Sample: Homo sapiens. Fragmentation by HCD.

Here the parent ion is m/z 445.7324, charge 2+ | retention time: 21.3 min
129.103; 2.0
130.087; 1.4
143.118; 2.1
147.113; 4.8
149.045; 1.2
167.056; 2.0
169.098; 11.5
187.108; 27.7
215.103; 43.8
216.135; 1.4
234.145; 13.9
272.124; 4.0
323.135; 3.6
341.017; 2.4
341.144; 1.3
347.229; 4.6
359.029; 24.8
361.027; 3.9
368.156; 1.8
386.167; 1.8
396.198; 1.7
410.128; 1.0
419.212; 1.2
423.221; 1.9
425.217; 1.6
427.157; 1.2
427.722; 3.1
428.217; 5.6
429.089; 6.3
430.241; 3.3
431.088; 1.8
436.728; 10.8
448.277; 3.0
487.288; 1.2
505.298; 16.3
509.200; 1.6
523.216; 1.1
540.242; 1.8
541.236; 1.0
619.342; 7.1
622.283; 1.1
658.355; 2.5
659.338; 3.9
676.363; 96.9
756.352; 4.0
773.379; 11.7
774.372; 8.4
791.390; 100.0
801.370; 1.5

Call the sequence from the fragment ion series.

The precursor ion at m/z 445.7324 carries charge 2+, so its neutral mass is 889.450 Da.

We read the y series from the C-terminus, starting from water plus a proton (19.018):
y1 147.113: +128.095 = K
y2 234.145: +87.032 = S
y3 347.229: +113.084 = L/I
y4 448.277: +101.048 = T
y5 505.298: +57.021 = G
y6 619.342: +114.044 = N
y7 676.363: +57.021 = G
y8 791.390: +115.027 = D
MH+ - last y ion: 99.07 = V

b series, reading in from the N-terminus, initial value a proton (1.007):
b2 215.103: +214.096 = a gap that fits D + V (order open)
b3 272.124: +57.021 = G
b4 386.167: +114.043 = N

VDGNGTISK, calculated mass 889.451 Da, is the peptide that was matched. The mass differences alone cannot distinguish L from I.

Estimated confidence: secure
Fragment matches:
147.113 → y_1
234.145 → y_2
347.229 → y_3
448.277 → y_4
505.298 → y_5
619.342 → y_6
676.363 → y_7
791.390 → y_8
396.198 → y_8 2+
215.103 → b_2
272.124 → b_3
386.167 → b_4
129.103 → y_1-H2O
130.087 → y_1-NH3
216.135 → y_2-H2O
487.288 → y_5-H2O
658.355 → y_7-H2O
659.338 → y_7-NH3
773.379 → y_8-H2O
368.156 → b_4-H2O
187.108 → a_2
436.728 → precursor-H2O 2+